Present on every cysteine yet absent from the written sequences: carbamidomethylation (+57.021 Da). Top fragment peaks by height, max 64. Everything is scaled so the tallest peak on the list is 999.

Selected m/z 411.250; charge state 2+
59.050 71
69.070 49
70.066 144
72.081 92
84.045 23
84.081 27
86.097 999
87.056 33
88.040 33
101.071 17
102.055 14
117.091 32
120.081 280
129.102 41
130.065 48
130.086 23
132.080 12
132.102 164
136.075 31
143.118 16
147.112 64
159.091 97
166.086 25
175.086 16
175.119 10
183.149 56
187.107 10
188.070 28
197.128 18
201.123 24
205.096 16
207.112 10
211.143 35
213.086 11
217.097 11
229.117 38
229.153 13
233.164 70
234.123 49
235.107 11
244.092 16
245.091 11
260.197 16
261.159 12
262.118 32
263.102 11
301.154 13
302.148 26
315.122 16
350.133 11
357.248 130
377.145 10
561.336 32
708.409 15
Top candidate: IFGFPIK
ID confidence: 0.95
PTMs: none; Molecular formula: C43H64N8O8; Calculated mass: 820.4847 Da; Explained intensity: 64%; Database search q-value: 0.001; Protein: Uncharacterized protein crybg2 isoform X1 (crybg2, A0A8M3AL91); Position in protein: 2111-2117
Ions assigned:
mz,ion
70.07,immonium P
84.08,immonium K-NH3
86.10,immonium L/I
120.08,immonium F
129.10,y1-H2O
130.09,y1-NH3
147.11,y1
183.15,internal-PI-CO
205.10,internal-FG
211.14,internal-PI
233.16,a2
260.20,y2
261.16,b2
302.15,internal-GFP
357.25,y3
561.34,y5
708.41,y6

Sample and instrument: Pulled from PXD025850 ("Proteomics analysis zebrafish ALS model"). Source organism: Danio rerio. Proteomics of 6 day old zebrafish larvae comparing a stable C9orf72 knockdown line (C9-miR, synthetic miRNA) with wild-type siblings. The study asks how reduced C9orf72 function alters the larval proteome in an ALS/FTD model. Conditions of this sample: material: whole larvae; time: 6 days post fertilization. The proteins underwent trypsin digestion. The instrument in this experiment was Q Exactive.